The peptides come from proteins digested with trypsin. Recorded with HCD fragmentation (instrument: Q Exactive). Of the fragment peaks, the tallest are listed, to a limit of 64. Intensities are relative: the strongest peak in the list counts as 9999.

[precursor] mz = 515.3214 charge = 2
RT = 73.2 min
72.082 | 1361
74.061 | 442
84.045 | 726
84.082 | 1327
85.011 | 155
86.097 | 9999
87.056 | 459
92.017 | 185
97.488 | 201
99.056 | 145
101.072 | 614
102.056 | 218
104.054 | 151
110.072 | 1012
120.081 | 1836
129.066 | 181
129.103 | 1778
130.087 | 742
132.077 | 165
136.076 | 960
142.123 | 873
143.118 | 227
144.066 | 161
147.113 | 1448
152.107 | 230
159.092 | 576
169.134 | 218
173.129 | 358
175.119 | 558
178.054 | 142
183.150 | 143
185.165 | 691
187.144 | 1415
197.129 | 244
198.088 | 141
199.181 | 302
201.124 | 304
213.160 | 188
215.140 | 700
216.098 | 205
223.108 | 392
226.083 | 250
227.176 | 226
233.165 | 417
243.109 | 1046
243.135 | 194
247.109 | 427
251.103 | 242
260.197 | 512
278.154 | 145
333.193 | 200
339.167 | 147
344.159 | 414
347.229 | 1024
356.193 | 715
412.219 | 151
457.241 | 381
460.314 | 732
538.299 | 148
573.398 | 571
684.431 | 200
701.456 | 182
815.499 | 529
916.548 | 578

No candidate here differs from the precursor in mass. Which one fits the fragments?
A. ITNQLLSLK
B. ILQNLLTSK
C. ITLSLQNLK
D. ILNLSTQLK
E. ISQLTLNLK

A, sequence ITNQLLSLK. Totals of matched b and y ions: 10 for A, 3 for B, 5 for C, 4 for D and 5 for E.

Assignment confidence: confident, 99%
Peak assignments:
y1 +K: 147.113
y2 +L: 260.197
y3 +S: 347.229
y4 +L: 460.314
y5 +L: 573.398
y6 +Q: 701.456
y7 +N: 815.499
y8 +T: 916.548
b2 +IT: 215.140
b4 +NQ: 457.241
y1-H2O: 129.103
y1-NH3: 130.087
y6-NH3: 684.431
b2-H2O: 197.129
a2: 187.144
internal LS-CO: 173.129
internal TN-H2O: 198.088
internal LL-CO: 199.181
internal LS: 201.124
internal TN: 216.098
internal LL: 227.176
internal NQ: 243.109
internal TNQ: 344.159
internal NQL: 356.193
T immonium: 74.061
Q-NH3 immonium: 84.045
K-NH3 immonium: 84.082
L/I immonium: 86.097
N immonium: 87.056
Q immonium: 101.072